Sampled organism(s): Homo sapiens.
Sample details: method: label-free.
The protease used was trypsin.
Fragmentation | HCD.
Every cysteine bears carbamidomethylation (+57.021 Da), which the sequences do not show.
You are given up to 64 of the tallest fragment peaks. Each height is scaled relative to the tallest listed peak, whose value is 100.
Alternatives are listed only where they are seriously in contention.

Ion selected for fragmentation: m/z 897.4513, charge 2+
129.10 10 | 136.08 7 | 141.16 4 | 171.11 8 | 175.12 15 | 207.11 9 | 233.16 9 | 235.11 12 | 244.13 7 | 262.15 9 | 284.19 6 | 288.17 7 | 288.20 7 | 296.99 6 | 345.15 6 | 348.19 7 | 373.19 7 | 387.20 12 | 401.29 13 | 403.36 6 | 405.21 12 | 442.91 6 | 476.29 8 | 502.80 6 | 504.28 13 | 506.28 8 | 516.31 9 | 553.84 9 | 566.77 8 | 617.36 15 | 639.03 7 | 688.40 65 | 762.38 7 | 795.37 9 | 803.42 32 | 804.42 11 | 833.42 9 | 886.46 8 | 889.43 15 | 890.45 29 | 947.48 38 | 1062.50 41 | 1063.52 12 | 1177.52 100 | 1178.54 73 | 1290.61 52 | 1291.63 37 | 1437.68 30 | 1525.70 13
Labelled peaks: 175.12 y1 +R, 288.20 y2 +L, 401.29 y3 +L, 516.31 y4 +D, 688.40 y6 +AT, 803.42 y7 +N[Deamidated], 890.45 y8 +S, 947.48 y9 +G, 1062.50 y10 +D, 1290.61 y12 +ID, 1437.68 y13 +F, 171.11 b2 +IG, 504.28 b5 +VSF, 617.36 b6 +I, 1177.52 b12, 476.29 a5, 207.11 SF-CO internal, 235.11 SF internal, 244.13 GVS internal
Putative peptide: IGVSFIDDGSN[Deamidated]ATDLLR
Confidence: secure
Chemical formula: C77H124N20O29
Mass error: +2.1 ppm
Cleavages seen: 14 of 16
Protein's organism: Homo sapiens
Precursor neutral mass: 1792.888 Da
Order not shown by the fragments: I1-G2, V3-S4